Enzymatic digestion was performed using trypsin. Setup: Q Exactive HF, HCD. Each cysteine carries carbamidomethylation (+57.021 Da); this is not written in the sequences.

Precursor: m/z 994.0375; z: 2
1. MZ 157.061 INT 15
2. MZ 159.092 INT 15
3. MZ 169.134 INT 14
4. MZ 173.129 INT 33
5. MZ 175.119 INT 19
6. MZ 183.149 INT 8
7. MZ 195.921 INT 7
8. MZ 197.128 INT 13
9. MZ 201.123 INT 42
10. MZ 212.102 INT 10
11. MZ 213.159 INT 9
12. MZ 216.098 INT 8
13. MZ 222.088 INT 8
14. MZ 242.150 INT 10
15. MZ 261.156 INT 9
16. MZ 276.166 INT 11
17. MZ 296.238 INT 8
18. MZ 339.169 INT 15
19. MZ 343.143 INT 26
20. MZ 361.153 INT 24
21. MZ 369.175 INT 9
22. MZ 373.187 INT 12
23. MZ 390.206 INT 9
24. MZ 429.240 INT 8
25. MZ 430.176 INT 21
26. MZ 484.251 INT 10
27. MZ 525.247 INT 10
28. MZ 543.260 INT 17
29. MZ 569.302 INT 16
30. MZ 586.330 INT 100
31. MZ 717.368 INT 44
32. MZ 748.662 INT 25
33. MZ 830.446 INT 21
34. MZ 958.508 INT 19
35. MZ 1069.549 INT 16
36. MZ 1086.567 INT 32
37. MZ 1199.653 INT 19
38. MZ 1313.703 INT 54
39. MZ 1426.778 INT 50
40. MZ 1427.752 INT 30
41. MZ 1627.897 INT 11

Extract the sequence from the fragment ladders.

From precursor m/z 994.0375 and charge 2+, the neutral mass comes to 1986.060 Da.

Series: y; read from: C-terminus; start: water plus a proton (19.018):
y1 175.119: +156.101 = R
y2 276.166: +101.047 = T
y3 390.206: +114.040 = N
y5 586.330: +196.124 = a gap that fits P + V (order open)
y6 717.368: +131.038 = M
y7 830.446: +113.078 = L/I
y8 958.508: +128.062 = Q
y9 1086.567: +128.059 = Q
y10 1199.653: +113.086 = L/I
y11 1313.703: +114.050 = N
y12 1426.778: +113.075 = L/I
From the last y ion to the intact peptide (MH+): 560.29 = a gap that this step does not resolve

b series, reading in from the N-terminus, initial value a proton (1.007):
b2 201.123: +200.116 = a gap that fits L/I + S, or T + V (order open)
b3 361.153: +160.030 = C(+57.02)

Given the precursor mass, the b ion at 361.153 and the y ion at 1426.778 break bonds that are 200.14 apart: a gap that this step does not resolve

From these steps alone: [200.116 Da]C[200.14 Da]LNLQQLM[196.124 Da]NTR. L is written for L/I.

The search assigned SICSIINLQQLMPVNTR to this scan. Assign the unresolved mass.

- SI: calculated 200.116, observed 200.116
- SI: calculated 200.116, observed 200.14
- PV: calculated 196.121, observed 196.124
The whole peptide comes to 1986.039 Da, against 1986.060 measured.

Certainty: 0.90
Peak identities:
y1: 175.119
y2: 276.166
y3: 390.206
y5: 586.330
y6: 717.368
y7: 830.446
y8: 958.508
y9: 1086.567
y10: 1199.653
y11: 1313.703
y12: 1426.778
b2: 201.123
b3: 361.153
y3-NH3: 373.187
y5-NH3: 569.302
y9-NH3: 1069.549
b3-H2O: 343.143
b4-H2O: 430.176
b5-H2O: 543.260
a2: 173.129
int. PV-CO: 169.134
int. PV: 197.128
int. NT: 216.098
int. LQ: 242.150
int. NLQQ: 484.251